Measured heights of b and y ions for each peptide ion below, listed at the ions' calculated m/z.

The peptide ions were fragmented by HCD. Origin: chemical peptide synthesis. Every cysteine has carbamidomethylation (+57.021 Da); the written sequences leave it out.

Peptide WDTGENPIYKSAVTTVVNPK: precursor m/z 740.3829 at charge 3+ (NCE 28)
    147.113  111 y1
    244.166  311 y2
    302.114  333 b2
    358.208  178 y3
    403.161  111 b3
    429.258  22 y8²⁺
    457.277  222 y4
    556.345  133 y5
    572.340  133 y11²⁺
    646.301  22 b11²⁺
    653.872  111 y12²⁺
    657.393  200 y6
    681.820  22 b12²⁺
    703.268  44 b6
    731.354  155 b13²⁺
    758.441  599 y7
    758.940  333 y14²⁺
    815.962  178 y15²⁺
    857.509  333 y8
    880.483  44 y16²⁺
    908.994  377 y17²⁺
    928.546  133 y9
    959.518  999 y18²⁺
    1015.578  311 y10
    1017.031  599 y19²⁺
    1143.673  44 y11
    1306.737  67 y12

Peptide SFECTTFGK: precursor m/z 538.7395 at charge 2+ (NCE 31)
    147.113  40 y1
    204.134  150 y2
    235.108  340 b2
    351.203  200 y3
    364.150  60 b3
    452.250  150 y4
    495.223  60 y8²⁺
    553.298  210 y5
    713.329  460 y6
    842.371  999 y7
    989.440  40 y8

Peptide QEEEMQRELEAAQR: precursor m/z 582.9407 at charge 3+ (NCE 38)
    175.119  599 y1
    258.108  60 b2
    303.178  130 y2
    374.215  240 y3
    445.252  749 y4
    486.765  350 y8²⁺
    550.794  420 y9²⁺
    574.294  669 y5
    616.314  959 y10²⁺
    680.836  689 y11²⁺
    687.378  310 y6
    745.357  999 y12²⁺
    809.878  290 y13²⁺
    816.421  270 y7

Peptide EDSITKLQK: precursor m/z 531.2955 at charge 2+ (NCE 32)
    147.113  290 y1
    245.077  210 b2
    275.171  130 y2
    309.203  30 y5²⁺
    332.109  180 b3
    365.745  60 y6²⁺
    388.255  270 y3
    409.261  350 y7²⁺
    445.193  20 b4
    466.774  180 y8²⁺
    516.350  250 y4
    546.241  20 b5
    617.398  999 y5
    674.336  10 b6
    730.482  190 y6
    787.420  70 b7
    817.514  360 y7
    915.478  60 b8
    932.541  80 y8

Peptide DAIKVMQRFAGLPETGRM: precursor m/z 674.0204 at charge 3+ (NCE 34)
    150.058  80 y1
    187.071  150 b2
    300.155  70 b3
    345.666  180 y6²⁺
    402.208  10 y7²⁺
    428.250  20 b4
    464.229  130 y4
    471.763  30 b8²⁺
    527.319  70 b5
    593.271  50 y5
    609.327  50 b11²⁺
    617.822  40 y11²⁺
    665.869  50 b12²⁺
    681.851  160 y12²⁺
    690.324  370 y6
    747.371  639 y13²⁺
    786.418  20 b7
    796.905  999 y14²⁺
    860.429  80 y8
    860.953  839 y15²⁺
    917.495  130 y16²⁺
    931.467  40 y9
    1078.535  40 y10
    1330.730  20 b12

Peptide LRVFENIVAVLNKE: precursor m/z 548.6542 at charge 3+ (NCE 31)
    148.060  40 y1
    276.155  190 y2
    301.679  40 y5²⁺
    323.190  30 b5²⁺
    369.261  10 b3
    380.211  170 b6²⁺
    386.732  40 y7²⁺
    390.198  290 y3
    436.753  170 b7²⁺
    503.282  370 y4
    516.329  50 b4
    521.806  30 b9²⁺
    602.351  310 y5
    638.351  10 y11²⁺
    645.372  130 b5
    673.388  779 y6
    759.415  999 b6
    772.456  290 y7
    872.499  749 b7
    971.567  70 b8
    1042.604  80 b9
    1141.673  20 b10

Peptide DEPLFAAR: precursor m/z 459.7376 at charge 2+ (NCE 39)
    175.119  320 y1
    245.077  110 b2
    246.156  50 y2
    317.193  200 y3
    337.703  40 y6²⁺
    464.262  999 y4
    577.346  659 y5
    674.398  599 y6

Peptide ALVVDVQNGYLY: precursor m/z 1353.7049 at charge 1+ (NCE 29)
    185.128  170 b2
    284.197  599 b3
    295.165  50 y2
    383.265  260 b4
    458.229  20 y3
    498.292  999 b5
    597.361  470 b6
    629.293  30 y5
    725.419  160 b7
    757.352  170 y6
    839.462  100 b8
    856.420  30 y7
    896.484  290 b9
    1059.547  120 b10
    1172.631  30 b11

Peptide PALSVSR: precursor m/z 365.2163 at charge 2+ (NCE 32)
    169.097  490 b2
    175.119  330 y1
    262.151  70 y2
    282.181  80 b3
    361.219  70 y3
    448.251  480 y4
    561.336  729 y5
    632.373  999 y6

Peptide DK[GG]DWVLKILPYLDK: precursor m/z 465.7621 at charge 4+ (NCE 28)
    147.113  240 y1
    262.140  490 y2
    318.174  559 y5²⁺
    330.143  80 b4²⁺
    358.172  110 b2
    375.224  739 y3
    473.199  200 b3
    495.305  170 y8²⁺
    538.287  619 y4
    551.847  250 y9²⁺
    556.809  549 b8²⁺
    601.381  320 y10²⁺
    613.351  490 b9²⁺
    635.340  999 y5
    659.278  210 b4
    661.877  80 b10²⁺
    694.421  90 y11²⁺
    748.424  160 y6
    758.347  200 b5
    861.508  270 y7
    871.431  250 b6
    999.526  120 b7

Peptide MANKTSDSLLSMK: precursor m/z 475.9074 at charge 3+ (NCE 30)
    147.113  260 y1
    203.085  120 b2
    239.638  40 y4²⁺
    278.153  270 y2
    365.185  659 y3
    445.223  90 b4
    478.269  999 y4
    546.270  50 b5
    555.297  30 y10²⁺
    591.353  280 y5
    612.319  100 y11²⁺
    647.837  90 y12²⁺
    678.385  390 y6
    748.329  50 b7
    793.412  170 y7
    835.361  160 b8
    880.444  190 y8
    948.445  40 b9
    981.492  270 y9

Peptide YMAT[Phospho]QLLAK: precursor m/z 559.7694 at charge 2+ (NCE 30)
    147.113  539 y1
    218.150  559 y2
    295.111  829 b2
    331.234  310 y3
    366.148  120 b3
    444.318  290 y4
    478.238  200 y8²⁺
    572.377  260 y5
    753.391  90 y6
    824.428  999 y7
    955.468  460 y8